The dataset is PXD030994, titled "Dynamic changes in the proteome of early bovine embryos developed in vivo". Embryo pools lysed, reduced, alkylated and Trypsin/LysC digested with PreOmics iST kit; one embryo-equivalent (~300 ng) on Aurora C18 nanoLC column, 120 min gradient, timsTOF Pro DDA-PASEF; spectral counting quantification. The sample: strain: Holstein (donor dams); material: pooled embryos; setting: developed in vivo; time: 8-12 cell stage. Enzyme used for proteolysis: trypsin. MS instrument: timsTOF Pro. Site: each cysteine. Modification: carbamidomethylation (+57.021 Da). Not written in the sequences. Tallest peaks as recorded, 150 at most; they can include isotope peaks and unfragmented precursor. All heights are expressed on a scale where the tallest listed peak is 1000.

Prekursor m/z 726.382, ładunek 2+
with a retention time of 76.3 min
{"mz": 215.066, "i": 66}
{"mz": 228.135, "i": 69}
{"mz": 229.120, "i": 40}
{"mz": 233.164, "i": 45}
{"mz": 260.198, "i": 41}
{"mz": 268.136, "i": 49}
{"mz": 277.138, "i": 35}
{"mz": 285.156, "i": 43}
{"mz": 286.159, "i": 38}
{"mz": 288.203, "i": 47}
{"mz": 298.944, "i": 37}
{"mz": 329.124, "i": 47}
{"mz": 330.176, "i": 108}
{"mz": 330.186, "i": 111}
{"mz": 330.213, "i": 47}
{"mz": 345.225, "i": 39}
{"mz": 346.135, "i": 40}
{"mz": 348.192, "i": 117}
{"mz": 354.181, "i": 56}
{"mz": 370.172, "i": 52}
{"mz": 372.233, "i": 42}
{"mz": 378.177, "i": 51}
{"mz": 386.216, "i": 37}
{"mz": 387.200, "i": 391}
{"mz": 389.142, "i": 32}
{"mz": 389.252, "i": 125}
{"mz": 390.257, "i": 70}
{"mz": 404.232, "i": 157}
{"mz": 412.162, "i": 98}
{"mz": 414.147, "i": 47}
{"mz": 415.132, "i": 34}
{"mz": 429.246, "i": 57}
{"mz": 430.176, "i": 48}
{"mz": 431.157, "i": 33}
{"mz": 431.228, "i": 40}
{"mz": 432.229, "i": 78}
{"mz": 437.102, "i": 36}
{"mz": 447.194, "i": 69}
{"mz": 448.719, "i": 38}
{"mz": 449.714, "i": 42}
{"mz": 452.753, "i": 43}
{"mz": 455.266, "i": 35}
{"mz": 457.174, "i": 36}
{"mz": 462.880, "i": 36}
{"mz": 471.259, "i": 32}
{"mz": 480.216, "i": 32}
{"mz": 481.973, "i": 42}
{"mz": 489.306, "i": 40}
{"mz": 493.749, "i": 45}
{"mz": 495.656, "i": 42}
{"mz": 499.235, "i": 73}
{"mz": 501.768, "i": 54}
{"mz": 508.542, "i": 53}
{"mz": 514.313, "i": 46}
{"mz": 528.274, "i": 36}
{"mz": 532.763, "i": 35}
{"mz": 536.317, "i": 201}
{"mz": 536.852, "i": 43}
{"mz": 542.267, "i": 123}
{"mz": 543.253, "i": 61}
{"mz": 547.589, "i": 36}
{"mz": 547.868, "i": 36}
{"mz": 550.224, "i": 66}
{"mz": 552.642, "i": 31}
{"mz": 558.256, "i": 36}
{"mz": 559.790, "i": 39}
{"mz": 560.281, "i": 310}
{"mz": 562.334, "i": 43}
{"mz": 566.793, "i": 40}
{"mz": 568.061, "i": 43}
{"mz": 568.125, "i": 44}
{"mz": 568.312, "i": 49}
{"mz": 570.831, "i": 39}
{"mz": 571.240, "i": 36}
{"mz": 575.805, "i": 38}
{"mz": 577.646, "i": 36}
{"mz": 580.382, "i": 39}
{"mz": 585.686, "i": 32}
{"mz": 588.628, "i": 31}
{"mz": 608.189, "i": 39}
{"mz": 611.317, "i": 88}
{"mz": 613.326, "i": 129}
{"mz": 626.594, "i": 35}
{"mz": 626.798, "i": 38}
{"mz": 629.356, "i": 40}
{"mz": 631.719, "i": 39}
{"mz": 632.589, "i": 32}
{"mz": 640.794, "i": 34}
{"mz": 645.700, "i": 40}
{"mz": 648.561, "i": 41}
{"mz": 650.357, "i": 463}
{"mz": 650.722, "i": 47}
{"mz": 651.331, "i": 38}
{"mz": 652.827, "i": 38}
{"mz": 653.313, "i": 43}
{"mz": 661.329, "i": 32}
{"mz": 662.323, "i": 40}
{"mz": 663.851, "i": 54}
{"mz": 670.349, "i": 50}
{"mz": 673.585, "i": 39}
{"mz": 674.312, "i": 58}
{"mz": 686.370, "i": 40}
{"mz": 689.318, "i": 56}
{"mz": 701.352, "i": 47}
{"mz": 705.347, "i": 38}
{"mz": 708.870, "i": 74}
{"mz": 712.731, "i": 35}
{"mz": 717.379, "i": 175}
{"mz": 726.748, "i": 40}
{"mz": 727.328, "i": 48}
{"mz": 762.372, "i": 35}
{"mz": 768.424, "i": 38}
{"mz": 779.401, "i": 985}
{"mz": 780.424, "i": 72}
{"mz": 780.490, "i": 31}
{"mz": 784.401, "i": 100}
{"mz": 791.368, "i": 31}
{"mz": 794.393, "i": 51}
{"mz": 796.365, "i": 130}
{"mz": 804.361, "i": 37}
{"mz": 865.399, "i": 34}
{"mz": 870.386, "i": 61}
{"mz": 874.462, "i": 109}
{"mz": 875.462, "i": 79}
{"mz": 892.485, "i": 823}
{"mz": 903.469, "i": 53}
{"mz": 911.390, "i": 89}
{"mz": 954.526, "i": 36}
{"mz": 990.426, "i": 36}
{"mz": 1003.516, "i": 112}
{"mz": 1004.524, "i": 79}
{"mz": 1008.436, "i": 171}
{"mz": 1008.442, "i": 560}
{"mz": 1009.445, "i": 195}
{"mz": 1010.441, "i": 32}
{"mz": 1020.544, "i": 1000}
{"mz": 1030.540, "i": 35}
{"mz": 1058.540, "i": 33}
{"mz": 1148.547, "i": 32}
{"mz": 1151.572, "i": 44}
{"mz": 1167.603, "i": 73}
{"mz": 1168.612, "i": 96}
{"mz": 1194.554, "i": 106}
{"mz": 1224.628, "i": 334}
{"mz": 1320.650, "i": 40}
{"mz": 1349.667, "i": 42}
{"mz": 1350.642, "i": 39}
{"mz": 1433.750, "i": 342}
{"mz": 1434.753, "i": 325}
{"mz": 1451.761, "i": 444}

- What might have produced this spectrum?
  LNGFQLENFTLR
Chance of being right: 99%

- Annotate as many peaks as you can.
  228.135	b2
285.156	b3
288.203	y2
389.252	y3
390.257	y3 iso1
432.229	b4
447.194	int NGFQ
501.768	y8-H2O++
536.317	y4
542.267	b5-H2O
543.253	b5-NH3
560.281	b5
575.805	y9-NH3++
650.357	y5
661.329	y11-NH3++
717.379	parent-H2O++
762.372	y6-NH3
779.401	y6
784.401	b7-H2O
874.462	y7-H2O
875.462	y7-H2O iso1
892.485	y7
1003.516	y8-NH3
1004.524	y8-NH3 iso1
1020.544	y8
1167.603	y9
1168.612	y9 iso1
1224.628	y10
1320.650	y11-H2O
1451.761	parent

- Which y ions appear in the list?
  y2, y3, y4, y5, y6, y7, y8, y9 and y10.

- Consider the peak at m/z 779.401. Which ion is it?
  The peak at m/z 779.401 is assigned to y6, which represents the last 6 residues (ENFTLR), charge 1+.